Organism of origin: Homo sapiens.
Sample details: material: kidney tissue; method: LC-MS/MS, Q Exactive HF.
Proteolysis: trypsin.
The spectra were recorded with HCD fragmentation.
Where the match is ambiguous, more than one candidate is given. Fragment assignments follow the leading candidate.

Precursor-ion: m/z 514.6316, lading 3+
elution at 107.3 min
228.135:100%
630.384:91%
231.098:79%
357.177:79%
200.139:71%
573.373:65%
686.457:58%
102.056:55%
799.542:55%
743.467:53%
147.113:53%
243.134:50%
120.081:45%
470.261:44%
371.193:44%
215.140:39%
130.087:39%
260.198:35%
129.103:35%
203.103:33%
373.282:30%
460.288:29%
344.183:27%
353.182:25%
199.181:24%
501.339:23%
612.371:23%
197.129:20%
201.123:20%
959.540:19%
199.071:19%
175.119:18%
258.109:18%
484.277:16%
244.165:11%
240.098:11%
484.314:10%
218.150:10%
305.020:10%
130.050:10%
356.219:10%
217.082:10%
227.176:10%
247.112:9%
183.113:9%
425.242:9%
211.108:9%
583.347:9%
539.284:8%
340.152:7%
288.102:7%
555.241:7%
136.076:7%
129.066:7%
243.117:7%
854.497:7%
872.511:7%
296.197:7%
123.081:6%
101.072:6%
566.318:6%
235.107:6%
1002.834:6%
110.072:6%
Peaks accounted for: 147.113 (y1+ +K), 260.198 (y2+ +I), 373.282 (y3+ +L), 501.339 (y4+ +Q), 630.384 (y5+ +E), 743.467 (y6+ +I), 872.511 (y7+ +E), 959.540 (y8+ +S), 228.135 (b2+ +NL), 357.177 (b3+ +E), 470.261 (b4+ +L), 583.347 (b5+ +L), 129.103 (y1-H2O+), 130.087 (y1-NH3+), 484.314 (y4-NH3+), 612.371 (y5-H2O+), 854.497 (y7-H2O+), 211.108 (b2-NH3+), 340.152 (b3-NH3+), 566.318 (b5-NH3+), 200.139 (a2+), 183.113 (internal-LS-H2O), 199.071 (internal-SE-H2O), 199.181 (internal-LL-CO), 201.123 (internal-LS), 215.140 (internal-LE-CO), 217.082 (internal-SE), 227.176 (internal-LL), 240.098 (internal-EQ-H2O), 243.134 (internal-LE), 258.109 (internal-EQ), 353.182 (internal-IEQ-H2O), 356.219 (internal-LEL), 371.193 (internal-IEQ), 484.277 (internal-IEQL), 101.072 (Imm-Q), 102.056 (Imm-E)
Proposed sequence: NLELLSEIEQLIK
Match confidence: 99%
Modified residues: none
Elemental formula: C69H120N16O23
Cleavages seen: 11 of 12
Organism: Homo sapiens
Residues the ladder does not order: N1-L2